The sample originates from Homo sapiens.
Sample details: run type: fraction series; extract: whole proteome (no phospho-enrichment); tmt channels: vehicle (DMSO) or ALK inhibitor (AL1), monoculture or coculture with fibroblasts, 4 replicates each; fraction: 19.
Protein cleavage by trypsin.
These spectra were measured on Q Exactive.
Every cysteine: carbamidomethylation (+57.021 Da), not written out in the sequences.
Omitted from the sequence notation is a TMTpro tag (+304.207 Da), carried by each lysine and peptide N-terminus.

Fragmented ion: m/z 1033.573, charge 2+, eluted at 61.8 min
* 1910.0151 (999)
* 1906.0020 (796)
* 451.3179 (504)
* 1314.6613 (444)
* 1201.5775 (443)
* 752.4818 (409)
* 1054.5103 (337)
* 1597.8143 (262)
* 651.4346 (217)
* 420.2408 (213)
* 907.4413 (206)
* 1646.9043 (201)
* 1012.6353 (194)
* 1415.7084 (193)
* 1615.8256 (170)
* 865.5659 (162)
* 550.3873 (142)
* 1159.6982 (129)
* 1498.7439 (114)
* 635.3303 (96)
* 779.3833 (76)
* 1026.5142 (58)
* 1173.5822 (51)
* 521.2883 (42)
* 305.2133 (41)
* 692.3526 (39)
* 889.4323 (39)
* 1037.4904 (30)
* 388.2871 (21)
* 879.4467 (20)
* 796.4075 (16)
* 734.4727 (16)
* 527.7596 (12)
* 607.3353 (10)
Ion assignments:
305.2133 tag ion
420.2408 b1
451.3179 y1
521.2883 b2
550.3873 y2
607.3353 a3
635.3303 b3
651.4346 y3
692.3526 b4
734.4727 y4-H2O
752.4818 y4
779.3833 b5
865.5659 y5
879.4467 a6
889.4323 b6-H2O
907.4413 b6
1012.6353 y6
1026.5142 a7
1037.4904 b7-NH3
1054.5103 b7
1159.6982 y7
1173.5822 a8
1201.5775 b8
1314.6613 b9
1415.7084 b10
1498.7439 b11-H2O
1597.8143 b12-H2O
1615.8256 b12
1646.9043 y12
Possible identities:
#1 DTNGSQFFITTVK | 0.99
Modified residues: only the fixed ones; Theoretical neutral mass: 2065.1341 Da; Matched intensity: 72%; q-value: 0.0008; Source protein: Peptidyl-prolyl cis-trans isomerase B (PPIB, P23284); Organism: Homo sapiens; Measured neutral mass: 2065.131 Da